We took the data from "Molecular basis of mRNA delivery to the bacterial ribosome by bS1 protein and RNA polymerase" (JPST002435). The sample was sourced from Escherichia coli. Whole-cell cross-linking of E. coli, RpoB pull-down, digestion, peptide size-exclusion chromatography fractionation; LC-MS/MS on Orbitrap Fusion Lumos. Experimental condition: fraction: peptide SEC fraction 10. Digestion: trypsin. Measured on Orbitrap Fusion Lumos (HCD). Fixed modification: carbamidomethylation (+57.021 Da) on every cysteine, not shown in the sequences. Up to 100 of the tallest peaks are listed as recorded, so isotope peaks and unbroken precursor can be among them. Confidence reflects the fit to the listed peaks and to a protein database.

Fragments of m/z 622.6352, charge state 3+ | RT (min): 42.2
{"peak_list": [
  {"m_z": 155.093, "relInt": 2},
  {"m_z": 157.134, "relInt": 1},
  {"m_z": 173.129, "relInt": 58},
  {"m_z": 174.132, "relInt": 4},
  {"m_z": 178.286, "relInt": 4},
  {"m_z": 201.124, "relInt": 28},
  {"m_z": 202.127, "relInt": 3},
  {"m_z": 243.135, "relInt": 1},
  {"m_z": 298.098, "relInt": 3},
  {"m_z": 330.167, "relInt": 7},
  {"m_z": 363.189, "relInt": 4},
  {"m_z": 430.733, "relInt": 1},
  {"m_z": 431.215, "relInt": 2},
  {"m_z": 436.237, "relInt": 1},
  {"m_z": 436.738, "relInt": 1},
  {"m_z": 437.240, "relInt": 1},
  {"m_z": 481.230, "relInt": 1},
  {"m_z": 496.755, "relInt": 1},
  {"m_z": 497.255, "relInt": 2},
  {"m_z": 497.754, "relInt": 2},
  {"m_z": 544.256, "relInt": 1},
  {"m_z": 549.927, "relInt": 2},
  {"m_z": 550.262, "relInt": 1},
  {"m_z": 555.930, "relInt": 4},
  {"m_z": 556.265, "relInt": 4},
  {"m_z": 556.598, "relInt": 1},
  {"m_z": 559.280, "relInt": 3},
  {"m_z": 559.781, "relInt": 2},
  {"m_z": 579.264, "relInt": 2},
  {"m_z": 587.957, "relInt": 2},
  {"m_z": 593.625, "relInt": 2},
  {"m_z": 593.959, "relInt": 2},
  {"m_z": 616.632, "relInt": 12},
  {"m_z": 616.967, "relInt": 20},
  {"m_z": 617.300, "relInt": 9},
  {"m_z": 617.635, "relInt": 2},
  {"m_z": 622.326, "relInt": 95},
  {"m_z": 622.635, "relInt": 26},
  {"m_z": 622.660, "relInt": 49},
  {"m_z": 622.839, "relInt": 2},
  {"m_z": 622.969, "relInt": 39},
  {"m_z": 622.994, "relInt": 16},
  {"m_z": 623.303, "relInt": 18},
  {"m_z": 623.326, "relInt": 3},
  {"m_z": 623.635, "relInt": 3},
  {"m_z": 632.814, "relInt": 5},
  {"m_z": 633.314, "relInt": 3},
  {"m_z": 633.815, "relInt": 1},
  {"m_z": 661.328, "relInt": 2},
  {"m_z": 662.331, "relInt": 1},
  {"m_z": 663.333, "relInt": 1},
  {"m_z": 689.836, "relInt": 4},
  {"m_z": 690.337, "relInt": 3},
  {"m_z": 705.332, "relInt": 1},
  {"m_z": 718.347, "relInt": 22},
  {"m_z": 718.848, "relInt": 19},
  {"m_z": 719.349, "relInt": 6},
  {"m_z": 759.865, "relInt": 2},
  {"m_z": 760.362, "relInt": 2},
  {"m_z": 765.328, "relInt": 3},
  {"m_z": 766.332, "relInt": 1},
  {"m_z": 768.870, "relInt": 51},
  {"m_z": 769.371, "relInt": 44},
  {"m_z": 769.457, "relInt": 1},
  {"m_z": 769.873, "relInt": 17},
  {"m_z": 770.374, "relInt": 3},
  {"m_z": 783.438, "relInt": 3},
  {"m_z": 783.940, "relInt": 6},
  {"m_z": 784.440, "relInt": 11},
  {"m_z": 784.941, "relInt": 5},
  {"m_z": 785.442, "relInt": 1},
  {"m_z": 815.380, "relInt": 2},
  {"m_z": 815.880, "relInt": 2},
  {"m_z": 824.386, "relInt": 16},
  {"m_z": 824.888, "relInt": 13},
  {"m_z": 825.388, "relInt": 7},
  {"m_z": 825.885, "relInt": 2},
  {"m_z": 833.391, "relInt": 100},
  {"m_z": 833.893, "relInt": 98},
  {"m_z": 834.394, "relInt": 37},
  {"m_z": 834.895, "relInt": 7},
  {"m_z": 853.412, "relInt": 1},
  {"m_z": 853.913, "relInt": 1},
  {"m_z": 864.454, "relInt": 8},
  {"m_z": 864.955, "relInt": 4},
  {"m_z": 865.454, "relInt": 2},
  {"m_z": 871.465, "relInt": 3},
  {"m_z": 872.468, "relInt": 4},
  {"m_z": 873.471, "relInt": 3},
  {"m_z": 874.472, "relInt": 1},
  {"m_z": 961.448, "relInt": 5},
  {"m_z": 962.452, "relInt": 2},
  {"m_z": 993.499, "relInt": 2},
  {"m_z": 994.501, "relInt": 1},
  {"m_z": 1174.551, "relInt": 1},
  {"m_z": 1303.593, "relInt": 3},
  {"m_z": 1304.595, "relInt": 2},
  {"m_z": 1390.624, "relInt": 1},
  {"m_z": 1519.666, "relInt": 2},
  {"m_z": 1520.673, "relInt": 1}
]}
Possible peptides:
- SLETGNFRPVGETDSEK, 99%
Chemical formula: C78H124N22O31
Explained intensity: 73%
Bonds covered: 11 of 16
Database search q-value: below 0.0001
Protein match: Putative glutamine amidotransferase YafJ (yafJ, Q47147)
Residues: 116-132
Taxon: Escherichia coli
Fragment assignments: 833.391 y15^2, 833.893 y15^2 isotope, 173.129 a2, 768.870 y14^2, 769.371 y14^2 isotope, 622.969 parent^3 isotope, 834.394 y15^2 2nd isotope, 201.124 b2, 622.635 parent^3, 718.347 y13^2, 616.967 parent-H2O^3 isotope, 718.848 y13^2 isotope, 623.303 parent^3 2nd isotope, 769.873 y14^2 2nd isotope, 824.386 y15-H2O^2, 824.888 y15-H2O^2 isotope, 616.632 parent-H2O^3, 617.300 parent-H2O^3 2nd isotope, 330.167 b3, 834.895 y15^2 3rd isotope, 825.388 y15-H2O^2 2nd isotope, 719.349 y13^2 2nd isotope, 632.814 y11^2, 961.448 y9, 689.836 y12^2, 555.930 y15^3, 174.132 a2 isotope, 363.189 y3, 556.265 y15^3 isotope, 623.635 parent^3 3rd isotope, 690.337 y12^2 isotope, 633.314 y11^2 isotope, 765.328 y7, 202.127 b2 isotope, 559.280 y10^2, 770.374 y14^2 3rd isotope, 431.215 b4, 593.625 y16^3, 579.264 y5, 593.959 y16^3 isotope, 962.452 y9 isotope, 759.865 y14-H2O^2, 617.635 parent-H2O^3 3rd isotope, 760.362 y14-H2O^2 isotope, 825.885 y15-H2O^2 3rd isotope, 559.781 y10^2 isotope, 766.332 y7 isotope, 556.598 y15^3 2nd isotope, 243.135 internal LE, 633.815 y11^2 2nd isotope, 481.230 y9^2